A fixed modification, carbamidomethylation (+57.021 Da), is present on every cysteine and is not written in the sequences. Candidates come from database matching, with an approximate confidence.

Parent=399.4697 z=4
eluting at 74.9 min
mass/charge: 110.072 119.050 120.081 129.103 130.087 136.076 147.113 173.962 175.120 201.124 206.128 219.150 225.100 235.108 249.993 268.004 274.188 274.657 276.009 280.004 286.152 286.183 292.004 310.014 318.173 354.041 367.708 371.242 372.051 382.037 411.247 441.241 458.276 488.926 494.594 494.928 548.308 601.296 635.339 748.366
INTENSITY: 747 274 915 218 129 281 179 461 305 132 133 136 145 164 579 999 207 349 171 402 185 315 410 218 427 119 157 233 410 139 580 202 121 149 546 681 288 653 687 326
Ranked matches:
#1 LSRELDFVSHHVR | 0.98
PTMs: none; Calculated mass: 1593.8376 Da; Matched intensity: 49%; Backbone bonds with an ion: 9 of 12; Observed mass: 1593.850 Da
Peak assignments: 120.081 -> imm(F), 110.072 -> imm(H), 635.339 -> y(5)+, 494.928 -> y(12)+++ isotope, 411.247 -> y(3)+, 494.594 -> y(12)+++, 318.173 -> y(5)++, 274.657 -> y(4)++, 175.120 -> y(1)+, 548.308 -> y(4)+, 274.188 -> y(2)+, 441.241 -> y(7)++, 286.152 -> internal RE, 367.708 -> y(6)++, 225.100 -> internal SH, 206.128 -> y(3)++, 201.124 -> b(2)+

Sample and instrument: Organism: Homo sapiens. Sample details: method: Q Exactive, LC-MS/MS. For digestion, trypsin was used. Fragmented using HCD.